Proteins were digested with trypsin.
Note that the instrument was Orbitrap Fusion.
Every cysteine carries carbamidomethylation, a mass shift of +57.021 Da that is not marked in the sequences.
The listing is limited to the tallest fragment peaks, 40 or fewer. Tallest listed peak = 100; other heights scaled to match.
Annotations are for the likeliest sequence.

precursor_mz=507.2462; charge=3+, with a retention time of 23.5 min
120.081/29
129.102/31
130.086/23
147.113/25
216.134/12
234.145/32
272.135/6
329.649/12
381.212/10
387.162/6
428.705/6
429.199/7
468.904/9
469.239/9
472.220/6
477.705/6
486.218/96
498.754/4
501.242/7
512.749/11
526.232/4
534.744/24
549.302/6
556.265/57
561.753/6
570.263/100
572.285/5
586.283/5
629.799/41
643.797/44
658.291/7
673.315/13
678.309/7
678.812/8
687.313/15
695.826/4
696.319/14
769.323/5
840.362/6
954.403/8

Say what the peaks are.
y1 +K 147.113, y2 +S 234.145, y3 +F 381.212, y5 +PA 549.302, y12^3 468.904, b2 +DR 272.135, b3 +D 387.162, b5 +RD 658.291, b5^2 329.649, b7^2 +QA 429.199, b8^2 +N 486.218, b9^2 +P 534.744, b10^2 +A 570.263, b11^2 +F 643.797, b12^2 +S 687.313, y1-H2O 129.102, y1-NH3 130.086, y2-H2O 216.134, b4-NH3 526.232, b6-NH3 769.323, b7-NH3 840.362, b8-NH3 954.403, b8-NH3^2 477.705, b10-NH3^2 561.753, b12-H2O^2 678.309, precursor-H2O^3 501.242, imm. F 120.081, y12^3 13C 469.239, b12-H2O^2 13C 678.812

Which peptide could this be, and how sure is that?
DRDRDQANPAFSK 99%